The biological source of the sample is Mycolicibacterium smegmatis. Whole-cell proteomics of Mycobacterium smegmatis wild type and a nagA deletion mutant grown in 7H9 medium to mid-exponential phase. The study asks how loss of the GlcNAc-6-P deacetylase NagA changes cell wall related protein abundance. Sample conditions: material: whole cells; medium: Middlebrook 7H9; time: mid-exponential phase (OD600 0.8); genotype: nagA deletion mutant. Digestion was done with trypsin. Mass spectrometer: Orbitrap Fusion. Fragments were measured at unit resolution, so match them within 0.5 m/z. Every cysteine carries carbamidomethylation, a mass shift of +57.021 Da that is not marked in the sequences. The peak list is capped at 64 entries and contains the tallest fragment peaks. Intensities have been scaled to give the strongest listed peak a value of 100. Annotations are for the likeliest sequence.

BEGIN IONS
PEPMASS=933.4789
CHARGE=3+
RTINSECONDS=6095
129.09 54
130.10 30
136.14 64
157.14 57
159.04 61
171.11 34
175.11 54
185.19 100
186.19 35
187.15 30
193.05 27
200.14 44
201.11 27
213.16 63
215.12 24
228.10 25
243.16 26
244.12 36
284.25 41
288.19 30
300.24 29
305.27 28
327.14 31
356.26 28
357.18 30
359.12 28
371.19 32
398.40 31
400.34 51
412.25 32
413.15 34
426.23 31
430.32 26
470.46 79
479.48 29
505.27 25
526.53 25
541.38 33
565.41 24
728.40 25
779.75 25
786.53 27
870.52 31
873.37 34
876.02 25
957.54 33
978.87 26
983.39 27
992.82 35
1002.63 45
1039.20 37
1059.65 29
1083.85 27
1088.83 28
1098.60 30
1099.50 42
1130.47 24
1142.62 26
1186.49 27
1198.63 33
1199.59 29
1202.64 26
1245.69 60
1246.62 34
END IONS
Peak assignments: 175.11 [y1], 288.19 [y2], 359.12 [y3], 430.32 [y4], 873.37 [y8], 1002.63 [y9], 1245.69 [y11], 565.41 [b6], 728.40 [b7], 400.34 [b8++], 870.52 [b9], 957.54 [b10], 479.48 [b10++], 1198.63 [b13], 157.14 [y1-H2O], 412.25 [y4-H2O], 136.14 [immonium Y], 159.04 [immonium W], 1199.59 [b13 isotope], 1246.62 [y11 isotope]
Proposed sequence: HAVGLSYAASLAGLGNAGWENSELAALR [0.90]
Mods: none; Precursor error: +0.0 ppm; Cleavages seen: 13 of 27; Precursor neutral mass: 2797.415 Da